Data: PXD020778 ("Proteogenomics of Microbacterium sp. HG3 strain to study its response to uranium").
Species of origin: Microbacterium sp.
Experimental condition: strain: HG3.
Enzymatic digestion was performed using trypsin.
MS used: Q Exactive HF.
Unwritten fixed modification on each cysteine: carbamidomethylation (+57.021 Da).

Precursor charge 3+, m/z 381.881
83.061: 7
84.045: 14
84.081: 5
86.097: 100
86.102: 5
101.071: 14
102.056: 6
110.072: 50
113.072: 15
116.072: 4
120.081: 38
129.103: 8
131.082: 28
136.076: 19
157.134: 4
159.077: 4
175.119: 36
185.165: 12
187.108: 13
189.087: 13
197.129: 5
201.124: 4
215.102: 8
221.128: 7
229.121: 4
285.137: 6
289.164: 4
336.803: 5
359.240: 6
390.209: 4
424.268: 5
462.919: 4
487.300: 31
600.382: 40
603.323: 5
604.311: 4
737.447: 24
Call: ASTFHLQAIR 0.99
PTMs: none
Molecular formula: C51H82N16O14
Calculated mass: 1142.6196 Da
Cleavages seen: 6 of 9
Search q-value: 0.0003
Precursor neutral mass: 1142.621 Da
Stretches of unproven order: A1-S2, T3-F4, A8-I9
Annotated peaks: [(84.045, "Q-NH3 immonium"), (86.097, "L/I immonium"), (101.071, "Q immonium"), (110.072, "H immonium"), (120.081, "F immonium"), (131.082, "a(2)"), (159.077, "b(2)"), (175.119, "y(1)"), (189.087, "internal ST"), (285.137, "internal FH"), (359.240, "y(3)"), (487.300, "y(4)"), (600.382, "y(5)"), (737.447, "y(6)")]